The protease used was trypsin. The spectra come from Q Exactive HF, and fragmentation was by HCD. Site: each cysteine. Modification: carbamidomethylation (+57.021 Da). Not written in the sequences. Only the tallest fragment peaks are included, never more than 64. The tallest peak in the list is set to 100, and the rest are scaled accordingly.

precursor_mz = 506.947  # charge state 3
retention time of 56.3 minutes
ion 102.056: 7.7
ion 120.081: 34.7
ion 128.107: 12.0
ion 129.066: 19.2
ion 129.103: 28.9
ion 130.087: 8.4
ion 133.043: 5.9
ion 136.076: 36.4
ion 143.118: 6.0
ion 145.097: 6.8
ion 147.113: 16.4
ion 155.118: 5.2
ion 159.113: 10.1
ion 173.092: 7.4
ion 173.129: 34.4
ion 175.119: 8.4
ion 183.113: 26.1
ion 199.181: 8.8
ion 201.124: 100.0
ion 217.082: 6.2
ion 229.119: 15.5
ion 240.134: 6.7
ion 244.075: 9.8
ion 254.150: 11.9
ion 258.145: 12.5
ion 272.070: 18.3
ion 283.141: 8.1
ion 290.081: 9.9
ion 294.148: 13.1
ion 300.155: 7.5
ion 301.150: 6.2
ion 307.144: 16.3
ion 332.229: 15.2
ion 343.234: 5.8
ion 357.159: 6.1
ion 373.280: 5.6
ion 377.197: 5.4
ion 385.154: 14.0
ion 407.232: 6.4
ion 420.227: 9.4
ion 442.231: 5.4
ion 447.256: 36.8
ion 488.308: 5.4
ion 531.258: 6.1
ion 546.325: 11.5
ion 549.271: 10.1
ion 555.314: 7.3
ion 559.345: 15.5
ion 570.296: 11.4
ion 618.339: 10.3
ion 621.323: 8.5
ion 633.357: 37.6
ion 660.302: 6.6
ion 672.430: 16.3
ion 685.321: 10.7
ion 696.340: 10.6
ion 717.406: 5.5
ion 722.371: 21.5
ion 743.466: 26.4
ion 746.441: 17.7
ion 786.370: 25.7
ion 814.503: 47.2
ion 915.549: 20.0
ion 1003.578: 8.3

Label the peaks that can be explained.
102.06 → a1
129.10 → y1-H2O
130.09 → y1-NH3
133.04 → immonium C(cam)
147.11 → y1
240.13 → internal LSG-H2O
258.15 → internal LSG
272.07 → b2-H2O
290.08 → b2
301.15 → internal N(deam)GK
332.23 → y3
385.15 → b3-H2O
447.26 → y4
546.33 → y5
633.36 → y6
660.30 → b6
746.44 → y7
1003.58 → y10

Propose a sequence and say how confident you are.
#1 ECILSGLLSVN(deam)GKK [98%]

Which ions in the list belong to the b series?
b2 and b6.

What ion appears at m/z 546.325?
The signal at m/z 546.325 is annotated y5: the last 5 residues (VNGKK), charge 1+.